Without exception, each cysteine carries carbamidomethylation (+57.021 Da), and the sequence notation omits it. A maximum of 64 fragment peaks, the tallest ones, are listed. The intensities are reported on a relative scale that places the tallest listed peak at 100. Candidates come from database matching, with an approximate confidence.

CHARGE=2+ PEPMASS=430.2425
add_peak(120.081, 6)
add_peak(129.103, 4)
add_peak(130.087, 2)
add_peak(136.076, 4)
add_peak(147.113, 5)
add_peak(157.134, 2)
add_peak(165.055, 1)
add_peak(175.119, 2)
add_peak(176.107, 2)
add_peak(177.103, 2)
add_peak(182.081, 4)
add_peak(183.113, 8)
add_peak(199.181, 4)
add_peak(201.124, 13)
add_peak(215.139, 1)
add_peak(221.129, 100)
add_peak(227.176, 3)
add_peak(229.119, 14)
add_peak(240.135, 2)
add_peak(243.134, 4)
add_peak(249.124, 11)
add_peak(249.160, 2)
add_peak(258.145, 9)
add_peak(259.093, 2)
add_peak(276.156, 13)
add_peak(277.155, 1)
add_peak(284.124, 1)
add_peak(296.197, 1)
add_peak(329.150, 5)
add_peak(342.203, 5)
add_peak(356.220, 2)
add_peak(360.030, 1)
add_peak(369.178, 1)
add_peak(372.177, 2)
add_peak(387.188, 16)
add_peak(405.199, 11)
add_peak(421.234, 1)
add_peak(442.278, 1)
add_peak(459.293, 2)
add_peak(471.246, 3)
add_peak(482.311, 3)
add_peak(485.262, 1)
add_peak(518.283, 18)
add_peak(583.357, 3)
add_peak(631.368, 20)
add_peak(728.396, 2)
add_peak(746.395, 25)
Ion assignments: y_1 +K (147.11), y_2 +E (276.16), y_3 +E (405.20), y_4 +I (518.28), y_5 +I (631.37), y_6 +D (746.40), b_2 +LD (229.12), b_3 +I (342.20), y_1-H2O (129.10), y_1-NH3 (130.09), y_2-H2O (258.15), y_3-H2O (387.19), a_2 (201.12), p-H2O++ (421.23), internal II-CO (199.18), internal IE-CO (215.14), internal II (227.18), internal IE (243.13), internal EE (259.09), internal IIE (356.22), internal IEE (372.18), internal DIIE (471.25), internal IIEE (485.26)
Likeliest peptide: LDIIEEK (99%)
Modified residues: none | Theoretical neutral mass: 858.4698 Da | Explained intensity: 51% | Backbone bonds with an ion: 6 of 6 | Precursor neutral mass: 858.470 Da

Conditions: The sample is from Moorella thermoacetica ATCC 39073. Proteomics of the Moorella thermoacetica-CdS photosynthetic biohybrid system, aiming to clarify electron transport, CO2 fixation and energy production. The sample: strain: ATCC 39073. Digestion: trypsin. Instrument and fragmentation method: Orbitrap Fusion Lumos, HCD.